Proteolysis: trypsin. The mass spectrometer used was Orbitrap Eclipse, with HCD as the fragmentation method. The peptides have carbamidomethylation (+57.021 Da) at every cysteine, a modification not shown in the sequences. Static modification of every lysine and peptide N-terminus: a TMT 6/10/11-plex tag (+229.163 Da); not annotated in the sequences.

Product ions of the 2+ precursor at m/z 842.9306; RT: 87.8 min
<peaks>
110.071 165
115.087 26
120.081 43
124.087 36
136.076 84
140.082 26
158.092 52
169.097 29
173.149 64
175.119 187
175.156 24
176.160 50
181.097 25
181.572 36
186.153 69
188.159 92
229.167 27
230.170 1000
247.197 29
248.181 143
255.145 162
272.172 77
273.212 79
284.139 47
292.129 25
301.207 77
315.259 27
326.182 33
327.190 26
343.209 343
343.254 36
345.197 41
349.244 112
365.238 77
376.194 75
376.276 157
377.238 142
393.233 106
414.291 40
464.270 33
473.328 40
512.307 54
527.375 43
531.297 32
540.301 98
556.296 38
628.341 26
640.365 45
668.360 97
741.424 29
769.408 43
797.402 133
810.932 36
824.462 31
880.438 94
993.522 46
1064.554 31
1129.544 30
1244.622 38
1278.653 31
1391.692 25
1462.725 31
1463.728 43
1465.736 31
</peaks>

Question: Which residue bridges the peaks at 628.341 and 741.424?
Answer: The peaks are 113.083 apart, matching leucine or isoleucine (L/I) with residue mass 113.084.

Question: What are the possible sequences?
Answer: FYQEM[+15.9949]LAVDAPR
Assignment confidence: 0.99

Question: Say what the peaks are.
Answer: imm(F) 120.081, imm(Y) 136.076, y1-NH3+ 158.092, y1+ 175.119, tag ion 230.170, y2-NH3+ 255.145, y2+ 272.172, y3-NH3+ 326.182, y3+ 343.209, a1+ 349.244, b1+ 377.238, a2+ 512.307, b2+ 540.301, y6+ 628.341, a3+ 640.365, b3+ 668.360, y7+ 741.424, a4+ 769.408, b4+ 797.402, precursor-CH4SO++ 810.932, y8-CH4SO+ 824.462, b5-CH4SO+ 880.438, b6-CH4SO+ 993.522, b7-CH4SO+ 1064.554, y11-CH4SO+ 1244.622, b9-CH4SO+ 1278.653

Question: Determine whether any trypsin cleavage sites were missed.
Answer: There are none.

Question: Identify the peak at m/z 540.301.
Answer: The ion b2+ accounts for m/z 540.301: the first 2 residues (FY), charge 1+.

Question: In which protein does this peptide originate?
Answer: Insulin-degrading enzyme (Ide, Q9JHR7), residues 939 to 950.